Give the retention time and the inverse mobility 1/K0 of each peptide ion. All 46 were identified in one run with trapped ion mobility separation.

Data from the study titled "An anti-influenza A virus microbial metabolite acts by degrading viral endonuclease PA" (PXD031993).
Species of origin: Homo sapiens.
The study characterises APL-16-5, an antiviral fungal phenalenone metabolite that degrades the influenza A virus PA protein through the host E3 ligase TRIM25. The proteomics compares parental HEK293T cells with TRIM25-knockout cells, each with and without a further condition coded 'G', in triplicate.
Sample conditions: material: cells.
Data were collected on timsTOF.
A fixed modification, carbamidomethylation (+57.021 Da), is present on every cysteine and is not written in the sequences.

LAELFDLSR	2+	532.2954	58.9	0.874
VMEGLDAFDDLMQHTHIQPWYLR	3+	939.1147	83.1	1.105
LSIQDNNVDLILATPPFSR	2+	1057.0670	80.3	1.219
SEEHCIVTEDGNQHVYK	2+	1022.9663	13.5	1.169
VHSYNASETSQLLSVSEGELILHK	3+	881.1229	59.3	1.121
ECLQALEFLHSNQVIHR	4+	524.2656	53.4	0.800
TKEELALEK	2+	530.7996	12.9	0.866
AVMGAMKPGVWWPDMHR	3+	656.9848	55.8	0.932
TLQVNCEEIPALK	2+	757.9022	48.5	1.022
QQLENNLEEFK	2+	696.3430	35.8	1.022
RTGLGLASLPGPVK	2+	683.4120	42.8	1.001
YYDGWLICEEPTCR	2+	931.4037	58.8	1.129
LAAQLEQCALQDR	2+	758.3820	35.1	1.039
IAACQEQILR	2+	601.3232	26.3	0.895
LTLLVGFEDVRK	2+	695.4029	65.0	1.019
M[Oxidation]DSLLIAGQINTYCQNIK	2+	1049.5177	59.5	1.234
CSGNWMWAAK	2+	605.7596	42.4	0.895
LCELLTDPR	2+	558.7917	35.9	0.924
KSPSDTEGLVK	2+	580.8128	10.0	0.921
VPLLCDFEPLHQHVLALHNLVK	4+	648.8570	70.1	0.917
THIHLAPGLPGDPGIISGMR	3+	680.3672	52.7	0.876
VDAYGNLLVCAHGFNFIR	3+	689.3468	72.4	0.960
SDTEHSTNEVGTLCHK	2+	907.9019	8.6	1.110
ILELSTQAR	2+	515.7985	29.1	0.861
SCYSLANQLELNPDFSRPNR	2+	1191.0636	54.4	1.311
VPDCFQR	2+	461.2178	15.3	0.813
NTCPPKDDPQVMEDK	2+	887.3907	12.6	1.084
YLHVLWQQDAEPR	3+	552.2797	43.2	0.843
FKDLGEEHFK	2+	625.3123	16.9	0.947
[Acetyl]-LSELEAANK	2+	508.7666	41.9	0.870
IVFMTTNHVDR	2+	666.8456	28.7	0.980
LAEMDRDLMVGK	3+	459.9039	33.0	0.763
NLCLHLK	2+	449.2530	24.8	0.814
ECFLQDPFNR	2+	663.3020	55.6	0.958
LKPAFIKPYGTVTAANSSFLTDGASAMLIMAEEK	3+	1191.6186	79.8	1.245
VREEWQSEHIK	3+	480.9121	11.5	0.790
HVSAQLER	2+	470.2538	7.4	0.830
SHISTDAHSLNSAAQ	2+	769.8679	11.1	1.021
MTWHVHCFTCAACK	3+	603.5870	29.0	0.843
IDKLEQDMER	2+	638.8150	15.7	0.977
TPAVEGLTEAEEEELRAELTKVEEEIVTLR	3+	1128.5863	89.5	1.182
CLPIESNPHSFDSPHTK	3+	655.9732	25.8	0.906
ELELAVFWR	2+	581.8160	78.6	0.890
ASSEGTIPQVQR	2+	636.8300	18.3	0.934
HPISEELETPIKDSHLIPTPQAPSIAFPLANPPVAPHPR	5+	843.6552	70.4	1.132
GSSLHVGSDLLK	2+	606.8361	31.8	0.956